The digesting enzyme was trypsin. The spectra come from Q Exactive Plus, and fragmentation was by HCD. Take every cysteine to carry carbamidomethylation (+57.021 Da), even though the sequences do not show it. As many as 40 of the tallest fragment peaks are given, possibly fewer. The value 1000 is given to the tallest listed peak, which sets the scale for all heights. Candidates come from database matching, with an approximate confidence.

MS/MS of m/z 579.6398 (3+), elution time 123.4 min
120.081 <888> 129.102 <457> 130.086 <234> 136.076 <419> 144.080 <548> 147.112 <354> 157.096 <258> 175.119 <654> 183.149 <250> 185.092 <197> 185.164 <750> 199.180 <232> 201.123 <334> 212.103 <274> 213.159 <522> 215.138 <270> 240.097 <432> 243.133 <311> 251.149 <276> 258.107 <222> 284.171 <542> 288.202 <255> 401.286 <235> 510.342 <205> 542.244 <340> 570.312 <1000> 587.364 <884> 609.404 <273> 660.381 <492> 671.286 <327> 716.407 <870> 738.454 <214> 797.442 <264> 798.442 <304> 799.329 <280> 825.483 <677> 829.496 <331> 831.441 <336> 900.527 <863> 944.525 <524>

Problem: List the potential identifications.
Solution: {"SPEDLEQISEVLIHK": 0.99}

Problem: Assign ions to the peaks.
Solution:
m/z 147.112: y1
m/z 284.171: y2
m/z 510.342: y4
m/z 609.404: y5
m/z 738.454: y6
m/z 825.483: y7
m/z 185.092: b2
m/z 542.244: b5
m/z 671.286: b6
m/z 129.102: y1-H2O
m/z 130.086: y1-NH3
m/z 157.096: a2
Likely also present: QEALEWLIR, 2+, precursor 579.32. Ions: y1 175.119, b2 258.107, y2 288.202, y3 401.286, y4 587.364, y5 716.407, y6 829.496, y7 900.527